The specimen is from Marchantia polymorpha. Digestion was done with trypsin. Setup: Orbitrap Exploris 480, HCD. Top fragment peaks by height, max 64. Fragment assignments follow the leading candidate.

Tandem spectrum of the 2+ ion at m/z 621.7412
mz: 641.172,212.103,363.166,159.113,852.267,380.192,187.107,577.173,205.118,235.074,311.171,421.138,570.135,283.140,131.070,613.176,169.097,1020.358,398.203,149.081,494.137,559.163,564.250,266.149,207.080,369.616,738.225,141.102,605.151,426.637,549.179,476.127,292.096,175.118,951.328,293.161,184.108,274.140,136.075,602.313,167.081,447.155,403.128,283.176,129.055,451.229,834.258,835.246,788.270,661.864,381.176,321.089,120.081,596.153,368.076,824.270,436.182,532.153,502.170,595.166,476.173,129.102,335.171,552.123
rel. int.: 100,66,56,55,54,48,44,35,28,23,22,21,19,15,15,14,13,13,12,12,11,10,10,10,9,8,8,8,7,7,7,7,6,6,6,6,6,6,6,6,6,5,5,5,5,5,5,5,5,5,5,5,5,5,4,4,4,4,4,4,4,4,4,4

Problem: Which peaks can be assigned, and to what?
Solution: y2 +VS 205.118; y6 602.313; b2 +M[+15.9949]S 235.074; b3 +G 292.096; b4 +E 421.138; b5 +C[+45.9877] 570.135; b6 +A 641.172; b7 +P 738.225; b8 +N 852.267; b9 +V 951.328; y2-H2O 187.107; y3-H2O 274.140; b4-H2O 403.128; b5-H2O 552.123; b6-CH4SO 577.173; b8-CH4SO 788.270; b8-H2O 834.258; b8-NH3 835.246; b10-H2O 1020.358; a2 207.080; a6 613.176; a8 824.270; internal APN 283.140; internal PNV 311.171; internal PNVS 398.203

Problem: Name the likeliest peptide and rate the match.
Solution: M[+15.9949]SGEC[+45.9877]APNVSVS - 0.99

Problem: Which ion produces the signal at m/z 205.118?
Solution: You are looking at y2 at m/z 205.118, which corresponds to the last 2 residues (VS), charge 1+.

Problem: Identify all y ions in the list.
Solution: y2 and y6.

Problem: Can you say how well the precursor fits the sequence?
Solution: The m/z calculates to 621.7436, so the error is -3.9 ppm.